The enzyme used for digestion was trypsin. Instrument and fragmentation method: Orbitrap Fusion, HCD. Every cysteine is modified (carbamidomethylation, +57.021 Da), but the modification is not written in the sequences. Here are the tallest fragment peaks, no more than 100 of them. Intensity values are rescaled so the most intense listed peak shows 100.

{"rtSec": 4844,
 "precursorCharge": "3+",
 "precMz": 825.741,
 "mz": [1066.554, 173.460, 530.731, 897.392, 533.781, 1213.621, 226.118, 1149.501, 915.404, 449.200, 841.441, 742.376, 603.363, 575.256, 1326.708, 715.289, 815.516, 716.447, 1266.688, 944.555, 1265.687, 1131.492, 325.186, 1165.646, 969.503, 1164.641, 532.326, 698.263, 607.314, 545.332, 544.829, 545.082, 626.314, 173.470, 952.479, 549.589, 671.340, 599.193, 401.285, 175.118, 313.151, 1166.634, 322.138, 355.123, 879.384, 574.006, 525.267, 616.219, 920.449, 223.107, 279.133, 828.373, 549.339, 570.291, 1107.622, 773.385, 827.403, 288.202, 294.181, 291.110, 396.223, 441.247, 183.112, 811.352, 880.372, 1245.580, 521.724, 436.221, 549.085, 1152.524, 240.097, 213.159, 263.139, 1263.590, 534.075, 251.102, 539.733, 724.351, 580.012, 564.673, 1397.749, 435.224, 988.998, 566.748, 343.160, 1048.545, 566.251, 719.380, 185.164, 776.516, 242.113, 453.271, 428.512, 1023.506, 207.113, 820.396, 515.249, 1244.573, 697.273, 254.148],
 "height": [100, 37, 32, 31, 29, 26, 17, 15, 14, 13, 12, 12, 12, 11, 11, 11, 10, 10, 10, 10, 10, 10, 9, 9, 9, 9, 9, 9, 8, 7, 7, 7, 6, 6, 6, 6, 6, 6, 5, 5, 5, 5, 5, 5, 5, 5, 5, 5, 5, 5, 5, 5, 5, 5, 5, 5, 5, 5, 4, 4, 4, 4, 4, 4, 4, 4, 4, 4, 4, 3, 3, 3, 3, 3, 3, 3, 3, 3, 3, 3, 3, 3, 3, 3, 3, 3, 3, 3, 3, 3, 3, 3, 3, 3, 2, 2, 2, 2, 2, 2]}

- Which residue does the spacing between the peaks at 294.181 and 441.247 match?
  The two peaks differ by 147.066; this matches phenylalanine (F), residue mass 147.068.

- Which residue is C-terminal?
  Lysine, symbol K.

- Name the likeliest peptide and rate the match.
  QQDEDVLSYALFPQVATEFFK
Assignment confidence: 0.99

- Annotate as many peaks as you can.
  294.181: y2; 441.247: y3; 570.291: y4; 671.340: y5; 742.376: y6; 841.441: y7; 969.503: y8; 1066.554: y9; 533.781: y9^2+; 1213.621: y10; 607.314: y10^2+; 1326.708: y11; 1397.749: y12; 616.219: b5; 715.289: b6; 828.373: b7; 915.404: b8; 1149.501: b10; 952.479: y8-NH3; 1048.545: y9-H2O; 525.267: y9-NH3^2+; 240.097: b2-NH3; 355.123: b3-NH3; 599.193: b5-NH3; 697.273: b6-H2O; 698.263: b6-NH3; 811.352: b7-NH3; 897.392: b8-H2O; 1131.492: b10-H2O; 1244.573: b11-H2O; 185.164: VL-CO internal; 213.159: VL internal; 223.107: SY-CO internal; 226.118: PQ internal; 251.102: SY internal; 322.138: SYA internal; 325.186: PQV internal; 396.223: PQVA internal; 435.224: LSYA internal; 449.200: ATEF internal; 626.314: PQVATE internal

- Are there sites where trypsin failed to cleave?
  Missed sites: 0.

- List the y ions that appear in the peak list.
  y2, y3, y4, y5, y6, y7, y8, y9, y10, y11 and y12.

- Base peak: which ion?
  m/z: 1066.554 | Ion: y9 | Description: the last 9 residues (PQVATEFFK), charge 1+

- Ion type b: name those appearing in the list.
  b5, b6, b7, b8 and b10.